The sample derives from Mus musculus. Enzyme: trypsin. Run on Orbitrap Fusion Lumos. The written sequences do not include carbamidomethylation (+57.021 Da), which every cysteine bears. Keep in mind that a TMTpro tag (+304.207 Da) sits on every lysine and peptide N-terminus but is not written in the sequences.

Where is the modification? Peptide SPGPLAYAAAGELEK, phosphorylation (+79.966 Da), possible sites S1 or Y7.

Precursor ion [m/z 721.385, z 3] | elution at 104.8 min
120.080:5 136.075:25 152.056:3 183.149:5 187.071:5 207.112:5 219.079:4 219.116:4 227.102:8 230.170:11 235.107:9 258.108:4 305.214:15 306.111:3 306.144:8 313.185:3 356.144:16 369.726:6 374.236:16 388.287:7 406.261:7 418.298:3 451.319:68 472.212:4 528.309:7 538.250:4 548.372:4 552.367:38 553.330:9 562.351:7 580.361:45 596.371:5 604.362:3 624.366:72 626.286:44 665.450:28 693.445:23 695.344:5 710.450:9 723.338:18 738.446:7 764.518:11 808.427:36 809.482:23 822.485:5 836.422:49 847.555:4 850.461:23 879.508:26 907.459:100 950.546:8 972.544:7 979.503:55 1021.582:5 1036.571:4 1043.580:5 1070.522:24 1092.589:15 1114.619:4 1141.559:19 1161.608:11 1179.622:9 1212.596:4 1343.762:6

Evidence: b3 at 626.286, b5 at 836.422 and b6 at 907.459. Fits S1. Does not fit Y7. It is on S1, making the peptide S[Phospho]PGPLAYAAAGELEK.

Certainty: 0.99
Identified fragments: y1 = 451.319, y2 = 580.361, y3 = 693.445, y4 = 822.485, y5 = 879.508, y6 = 950.546, y7 = 1021.582, b1 = 472.212, b3 = 626.286, b4 = 723.338, b5 = 836.422, b6 = 907.459, b7 = 1070.522, b8 = 1141.559, b9 = 1212.596, y2-H2O = 562.351, b3-H3PO4 = 528.309, b5-H3PO4 = 738.446, b6-H3PO4 = 809.482, b7-H3PO4 = 972.544, b8-H3PO4 = 1043.580, b9-H3PO4 = 1114.619, a4 = 695.344, a5 = 808.427, internal GE = 187.071, internal AY-CO = 207.112, internal AY = 235.107, internal AGE = 258.108, internal AYA = 306.144, imm(Y) = 136.075, cleaved tag = 305.214
Likely also present: TFAPEEISAM[Oxidation]VLTK [z=3] - y2 = 552.367, b2 = 553.330, b3 = 624.366, y3 = 665.450, y4 = 764.518, b5 = 850.461, b6 = 979.503, b7 = 1092.589, b8 = 1179.622